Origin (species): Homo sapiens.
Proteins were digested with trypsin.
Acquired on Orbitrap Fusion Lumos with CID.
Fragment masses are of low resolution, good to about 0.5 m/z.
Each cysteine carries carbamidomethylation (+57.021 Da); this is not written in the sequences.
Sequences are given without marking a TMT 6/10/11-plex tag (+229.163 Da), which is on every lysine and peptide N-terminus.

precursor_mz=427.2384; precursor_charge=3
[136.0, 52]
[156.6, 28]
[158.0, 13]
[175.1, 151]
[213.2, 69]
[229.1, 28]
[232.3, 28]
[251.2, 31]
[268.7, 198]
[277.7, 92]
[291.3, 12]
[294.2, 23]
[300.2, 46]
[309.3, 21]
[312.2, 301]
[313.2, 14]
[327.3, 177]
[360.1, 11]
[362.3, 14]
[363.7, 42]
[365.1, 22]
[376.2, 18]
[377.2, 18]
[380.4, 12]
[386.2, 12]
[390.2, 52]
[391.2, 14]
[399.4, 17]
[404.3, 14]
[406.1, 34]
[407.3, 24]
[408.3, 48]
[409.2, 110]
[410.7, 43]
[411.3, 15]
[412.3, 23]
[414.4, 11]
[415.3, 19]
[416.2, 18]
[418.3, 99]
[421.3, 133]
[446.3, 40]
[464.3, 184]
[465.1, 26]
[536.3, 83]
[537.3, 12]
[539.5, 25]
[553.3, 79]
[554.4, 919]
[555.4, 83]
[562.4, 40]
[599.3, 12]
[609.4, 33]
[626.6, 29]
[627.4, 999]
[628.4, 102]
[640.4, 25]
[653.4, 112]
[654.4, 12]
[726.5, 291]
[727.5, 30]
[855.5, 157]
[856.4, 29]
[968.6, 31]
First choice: FSYVELHR (prob. 99%)
PTMs: only the fixed ones
Molecular formula: C57[13C]4H91N14[15N]O15
Monoisotopic mass: 1278.6924 Da
Bond coverage: 6 of 7
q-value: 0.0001
Protein: Mitochondrial glutathione transporter SLC25A40 (SLC25A40, Q8TBP6)
Position in protein: 174-181
Species: Homo sapiens
Precursor neutral mass: 1278.693 Da
Ions assigned:
y1: 175.1
y2: 312.2
y2^2+: 156.6
y4: 554.4
y4^2+: 277.7
y5: 653.4
y5^2+: 327.3
b2: 464.3
b3: 627.4
b4: 726.5
b4^2+: 363.7
b5: 855.5
b6: 968.6
b7^2+: 553.3
y2-H2O: 294.2
y3-NH3: 408.3
y4-H2O: 536.3
y4-H2O^2+: 268.7
b2-H2O: 446.3
b3-H2O: 609.4
prec-H2O^3+: 421.3
imm. Y: 136.0
b2 isotope: 465.1
y4-H2O isotope: 537.3
y4 isotope: 555.4
b3 isotope: 628.4
y5 isotope: 654.4
b4 isotope: 727.5
b5 isotope: 856.4